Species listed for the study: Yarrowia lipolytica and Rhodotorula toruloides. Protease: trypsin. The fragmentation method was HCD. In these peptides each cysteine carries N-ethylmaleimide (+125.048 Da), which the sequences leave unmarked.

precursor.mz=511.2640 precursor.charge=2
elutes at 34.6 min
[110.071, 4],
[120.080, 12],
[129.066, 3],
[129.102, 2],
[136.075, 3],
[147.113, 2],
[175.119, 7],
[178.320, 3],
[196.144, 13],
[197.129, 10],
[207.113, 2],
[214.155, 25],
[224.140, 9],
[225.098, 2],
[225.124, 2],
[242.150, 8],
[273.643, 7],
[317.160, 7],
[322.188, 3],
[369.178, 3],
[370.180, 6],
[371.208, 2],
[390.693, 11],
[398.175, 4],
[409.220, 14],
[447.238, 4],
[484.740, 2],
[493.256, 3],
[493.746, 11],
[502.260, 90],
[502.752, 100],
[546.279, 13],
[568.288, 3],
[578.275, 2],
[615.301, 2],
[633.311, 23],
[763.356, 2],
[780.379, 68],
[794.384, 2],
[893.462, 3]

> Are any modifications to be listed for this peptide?
No, none to report.

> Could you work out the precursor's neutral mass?
Result 1020.513 Da; calc: (m/z − 1.00728) × 2.

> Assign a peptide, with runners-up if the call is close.
1) QIFSHSFR | 99%

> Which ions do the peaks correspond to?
{"110.07": "H immonium", "120.08": "F immonium", "175.12": "y1", "214.16": "a2", "224.14": "b2-H2O", "225.10": "int(SH)", "225.12": "b2-NH3", "242.15": "b2", "273.64": "y4++", "317.16": "y5++", "322.19": "y2", "371.21": "b3-H2O", "390.69": "y6++", "409.22": "y3", "447.24": "y7++", "502.26": "precursor-H2O++", "502.75": "precursor-NH3++", "546.28": "y4", "615.30": "y5-H2O", "633.31": "y5", "763.36": "y6-NH3", "780.38": "y6", "893.46": "y7"}